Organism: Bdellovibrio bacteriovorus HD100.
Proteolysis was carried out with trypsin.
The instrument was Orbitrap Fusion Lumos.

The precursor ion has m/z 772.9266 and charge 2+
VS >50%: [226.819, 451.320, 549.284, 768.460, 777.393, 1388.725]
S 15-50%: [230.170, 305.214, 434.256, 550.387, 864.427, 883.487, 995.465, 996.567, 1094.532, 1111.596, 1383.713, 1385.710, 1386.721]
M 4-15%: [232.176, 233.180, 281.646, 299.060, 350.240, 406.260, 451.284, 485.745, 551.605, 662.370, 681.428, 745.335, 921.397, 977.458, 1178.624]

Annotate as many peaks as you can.
y1 +K[TMTpro] 451.320, y2 +V 550.387, y3 +M 681.428, y4 +S 768.460, y5 +D 883.487, y6 +I 996.567, y7 +D 1111.596, b1 +[TMTpro]-E 434.256, b2 +D 549.284, b3 +I 662.370, b4 +D 777.393, b5 +S 864.427, b6 +M 995.465, b7 +V 1094.532, b6-18 977.458, a1 406.260, cleaved tag 305.214

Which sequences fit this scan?
[TMTpro]-EDIDSMVK[TMTpro] - 0.99

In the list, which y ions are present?
y1, y2, y3, y4, y5, y6 and y7.

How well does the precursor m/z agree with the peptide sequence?
Theory gives m/z 772.9279; the error is then -1.7 ppm.

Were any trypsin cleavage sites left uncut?
None.

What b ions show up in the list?
b1, b2, b3, b4, b5, b6 and b7.